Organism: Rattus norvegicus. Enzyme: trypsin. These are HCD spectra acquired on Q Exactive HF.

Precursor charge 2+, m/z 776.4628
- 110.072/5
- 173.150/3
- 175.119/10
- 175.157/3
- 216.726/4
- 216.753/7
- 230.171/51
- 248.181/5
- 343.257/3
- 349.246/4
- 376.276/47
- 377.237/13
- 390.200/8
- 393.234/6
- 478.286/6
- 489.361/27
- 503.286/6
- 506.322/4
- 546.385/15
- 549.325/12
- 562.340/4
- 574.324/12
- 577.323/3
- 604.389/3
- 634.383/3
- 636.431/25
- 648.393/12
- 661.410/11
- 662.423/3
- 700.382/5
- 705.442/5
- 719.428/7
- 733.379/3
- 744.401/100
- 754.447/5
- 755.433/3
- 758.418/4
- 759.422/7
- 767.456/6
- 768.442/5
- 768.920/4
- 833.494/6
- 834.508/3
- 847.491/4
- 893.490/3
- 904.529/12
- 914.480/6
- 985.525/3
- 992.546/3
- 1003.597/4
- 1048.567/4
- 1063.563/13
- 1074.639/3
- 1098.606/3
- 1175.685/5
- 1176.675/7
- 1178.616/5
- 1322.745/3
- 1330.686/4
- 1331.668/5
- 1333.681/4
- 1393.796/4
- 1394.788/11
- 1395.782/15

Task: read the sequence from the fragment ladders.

From precursor m/z 776.4628 and charge 2+, the neutral mass comes to 1550.911 Da.

y series, C-terminal residue first, counted from water plus a proton (19.018):
y1 376.276: +357.258 = K(+229.16)
y2 489.361: +113.085 = L/I
y3 604.389: +115.028 = D
y4 705.442: +101.053 = T
y5 833.494: +128.052 = Q
y6 904.529: +71.035 = A
y7 1003.597: +99.068 = V
y8 1074.639: +71.042 = A
y9 1175.685: +101.046 = T
The whole peptide (MH+) lies 376.23 above the last y ion, matching F with the terminal +229.16

b series read N-terminus first; origin at a proton (1.007):
b1 377.237: +376.230 = F with the terminal +229.16
b2 478.286: +101.049 = T
b3 549.325: +71.039 = A
b4 648.393: +99.068 = V
b5 719.428: +71.035 = A
b6 847.491: +128.063 = Q
b8 1063.563: +216.072 = a gap that could be D + T, or E + S
From the last b ion to the whole peptide (MH+ - H2O): 470.34 = a gap that could be K(+229.16) + L/I

Match: (tmt)-FTAVAQTDLK(tmt), calculated mass 1550.907 Da. The masses do not tell L from I, so that choice is not read from the ladders.

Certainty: 0.99
Explained peaks: intact tag = 230.17, a1 = 349.25, y1 = 376.28, b1 = 377.24, b2 = 478.29, y2 = 489.36, b3 = 549.33, y3 = 604.39, b4 = 648.39, y4 = 705.44, b5 = 719.43, prec-H2O^2 = 767.46, y5 = 833.49, b6 = 847.49, y6 = 904.53, y7 = 1003.60, b8 = 1063.56, y8 = 1074.64, y9 = 1175.69
Likely also present: (tmt)-YLGAMQVADK(tmt) [z=2] - b2 = 506.32, y3 = 562.34, y4 = 661.41, b7 = 992.55, y8 = 1048.57, b9 = 1178.62